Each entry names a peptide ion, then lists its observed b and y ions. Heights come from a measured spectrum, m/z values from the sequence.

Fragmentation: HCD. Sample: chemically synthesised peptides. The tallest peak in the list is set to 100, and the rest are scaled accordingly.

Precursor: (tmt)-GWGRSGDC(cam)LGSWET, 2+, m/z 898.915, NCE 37
[
add_peak(120.066, 6) (y1)
add_peak(249.108, 5) (y2)
add_peak(287.192, 19) (b1)
add_peak(435.187, 4) (y3)
add_peak(473.241, 100) (b7++)
add_peak(530.292, 4) (b3)
add_peak(553.256, 19) (b8++)
add_peak(609.798, 10) (b9++)
add_peak(638.309, 33) (b10++)
add_peak(681.825, 54) (b11++)
add_peak(686.394, 6) (b4)
add_peak(774.864, 29) (b12++)
add_peak(839.386, 47) (b13++)
add_peak(945.474, 27) (b7)
add_peak(1105.505, 2) (b8)
add_peak(1218.589, 3) (b9)
add_peak(1275.610, 5) (b10)
add_peak(1362.642, 9) (b11)
]

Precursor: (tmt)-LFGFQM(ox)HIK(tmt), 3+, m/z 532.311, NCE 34
[
add_peak(313.713, 39) (y3++)
add_peak(343.254, 10) (b1)
add_peak(376.276, 100) (y1)
add_peak(387.231, 8) (y4++)
add_peak(451.260, 1) (y5++)
add_peak(489.360, 84) (y2)
add_peak(524.794, 1) (y6++)
add_peak(547.344, 38) (b3)
add_peak(553.305, 2) (y7++)
add_peak(553.786, 11) (b7++)
add_peak(610.328, 3) (b8++)
add_peak(626.419, 33) (y3)
add_peak(626.839, 2) (y8++)
add_peak(694.413, 30) (b4)
add_peak(773.454, 3) (y4)
add_peak(822.471, 27) (b5)
add_peak(969.507, 10) (b6)
]

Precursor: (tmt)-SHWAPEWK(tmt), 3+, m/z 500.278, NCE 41
[
add_peak(227.634, 7) (b2++)
add_peak(317.202, 26) (b1)
add_peak(320.674, 17) (b3++)
add_peak(356.192, 11) (b4++)
add_peak(376.276, 39) (y1)
add_peak(394.729, 3) (y4++)
add_peak(454.261, 100) (b2)
add_peak(562.355, 55) (y2)
add_peak(640.340, 16) (b3)
add_peak(691.398, 26) (y3)
add_peak(711.378, 9) (b4)
add_peak(788.450, 25) (y4)
add_peak(859.488, 2) (y5)
]

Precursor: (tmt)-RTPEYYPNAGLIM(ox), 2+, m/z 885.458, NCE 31
[
add_peak(166.053, 42) (y1)
add_peak(279.137, 47) (y2)
add_peak(386.271, 7) (b1)
add_peak(392.221, 3) (y3)
add_peak(449.243, 4) (y4)
add_peak(487.319, 4) (b2)
add_peak(520.280, 12) (y5)
add_peak(568.801, 6) (b7++)
add_peak(625.822, 19) (b8++)
add_peak(661.341, 19) (b9++)
add_peak(689.851, 100) (b10++)
add_peak(713.414, 11) (b4)
add_peak(731.376, 14) (y7)
add_peak(746.393, 87) (b11++)
add_peak(802.935, 30) (b12++)
add_peak(894.439, 2) (y8)
add_peak(1039.541, 19) (b6)
add_peak(1250.637, 3) (b8)
add_peak(1321.674, 2) (b9)
add_peak(1378.695, 5) (b10)
add_peak(1491.779, 3) (b11)
]

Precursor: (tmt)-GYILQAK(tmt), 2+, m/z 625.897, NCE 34
[
add_peak(287.192, 38) (b1)
add_peak(376.276, 60) (y1)
add_peak(447.313, 74) (y2)
add_peak(450.255, 94) (b2)
add_peak(563.339, 100) (b3)
add_peak(575.371, 81) (y3)
add_peak(676.423, 74) (b4)
add_peak(688.456, 96) (y4)
add_peak(801.540, 45) (y5)
add_peak(804.482, 66) (b5)
add_peak(875.519, 31) (b6)
add_peak(964.603, 18) (y6)
]

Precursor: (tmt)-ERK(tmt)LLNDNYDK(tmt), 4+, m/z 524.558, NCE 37
[
add_peak(376.276, 59) (y1)
add_peak(404.932, 3) (b6+++)
add_peak(443.275, 100) (b7+++)
add_peak(481.289, 23) (b8+++)
add_peak(491.303, 45) (y2)
add_peak(493.332, 3) (b4++)
add_peak(535.644, 5) (b9+++)
add_peak(549.874, 3) (b5++)
add_peak(573.986, 14) (b10+++)
add_peak(606.895, 6) (b6++)
add_peak(654.366, 19) (y3)
add_peak(664.409, 20) (b7++)
add_peak(721.430, 29) (b8++)
add_peak(768.409, 16) (y4)
add_peak(860.475, 7) (b10++)
]

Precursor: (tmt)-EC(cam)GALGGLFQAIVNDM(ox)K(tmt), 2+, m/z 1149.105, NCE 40
[
add_peak(359.213, 44) (b1)
add_peak(376.276, 51) (y1)
add_peak(519.243, 29) (b2)
add_peak(523.311, 15) (y2)
add_peak(576.265, 43) (b3)
add_peak(638.338, 4) (y3)
add_peak(647.302, 100) (b4)
add_peak(752.381, 7) (y4)
add_peak(760.386, 52) (b5)
add_peak(817.408, 38) (b6)
add_peak(851.449, 5) (y5)
add_peak(874.429, 77) (b7)
add_peak(964.534, 2) (y6)
add_peak(987.513, 64) (b8)
add_peak(1035.571, 4) (y7)
add_peak(1134.582, 38) (b9)
add_peak(1262.640, 52) (b10)
add_peak(1333.677, 46) (b11)
add_peak(1446.761, 22) (b12)
add_peak(1545.830, 11) (b13)
add_peak(1659.873, 3) (b14)
add_peak(1774.900, 6) (b15)
]